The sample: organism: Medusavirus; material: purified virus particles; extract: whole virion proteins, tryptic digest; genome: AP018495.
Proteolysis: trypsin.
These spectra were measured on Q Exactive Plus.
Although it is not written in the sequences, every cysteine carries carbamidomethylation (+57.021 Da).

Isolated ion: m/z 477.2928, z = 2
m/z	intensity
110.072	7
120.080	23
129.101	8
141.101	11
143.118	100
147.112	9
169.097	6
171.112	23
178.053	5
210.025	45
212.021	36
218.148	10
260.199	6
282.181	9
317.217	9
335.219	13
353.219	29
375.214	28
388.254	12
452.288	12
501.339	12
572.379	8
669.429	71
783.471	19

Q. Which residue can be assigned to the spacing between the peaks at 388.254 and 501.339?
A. Here the gap is 113.085, a match for leucine or isoleucine (L/I) with its residue mass of 113.084.

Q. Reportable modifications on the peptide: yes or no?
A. None.

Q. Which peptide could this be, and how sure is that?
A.
* GLNPALAVAK (99%)

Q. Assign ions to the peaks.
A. 129.101 y1-H2O, 141.101 internal-PA-CO, 143.118 a2, 147.112 y1, 169.097 internal-PA, 171.112 b2, 218.148 y2, 282.181 internal-PAL, 317.217 y3, 335.219 y7++, 353.219 internal-PALA, 388.254 y4, 452.288 internal-PALAV, 501.339 y5, 572.379 y6, 669.429 y7, 783.471 y8

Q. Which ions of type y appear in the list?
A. y1, y2, y3, y4, y5, y6, y7 and y8.

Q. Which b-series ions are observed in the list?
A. b2.

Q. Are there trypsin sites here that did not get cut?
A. None present.